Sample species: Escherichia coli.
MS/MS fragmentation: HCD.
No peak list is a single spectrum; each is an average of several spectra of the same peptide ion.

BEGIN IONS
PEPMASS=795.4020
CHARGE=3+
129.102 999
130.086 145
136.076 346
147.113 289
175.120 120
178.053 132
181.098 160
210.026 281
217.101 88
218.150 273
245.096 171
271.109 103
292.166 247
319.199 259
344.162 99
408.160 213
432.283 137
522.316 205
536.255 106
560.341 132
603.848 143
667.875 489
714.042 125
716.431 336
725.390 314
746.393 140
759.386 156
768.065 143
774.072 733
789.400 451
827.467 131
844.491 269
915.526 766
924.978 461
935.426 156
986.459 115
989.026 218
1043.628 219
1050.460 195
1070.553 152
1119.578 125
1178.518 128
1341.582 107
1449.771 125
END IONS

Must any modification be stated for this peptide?
Yes, the peptide carries oxidation on M1 and deamidation on N9.

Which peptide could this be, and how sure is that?
M[Oxidation]PYKGDNIN[Deamidated]GAYKAQGVQLTAK
Probability: 99%

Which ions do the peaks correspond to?
y1-H2O	129.102
y1-NH3	130.086
Imm-Y	136.076
y1	147.113
b2-CH4SO	181.098
a2	217.101
y2	218.150
b2	245.096
int(YK)	292.166
y3	319.199
b3-CH4SO	344.162
b3	408.160
y4	432.283
y10^2	522.316
b4	536.255
y5	560.341
y11^2	603.848
y13^2	667.875
y20^3	714.042
y7	716.431
y14^2	725.390
y21^3	746.393
parent-CH4SO^3	774.072
parent-H2O^3	789.400
y8-NH3	827.467
y8	844.491
y9	915.526
y18^2	924.978
b8	935.426
b9-CH4SO	986.459
y19^2	989.026
y10	1043.628
b9	1050.460
y20^2	1070.553
b11	1178.518
b12	1341.582
y14	1449.771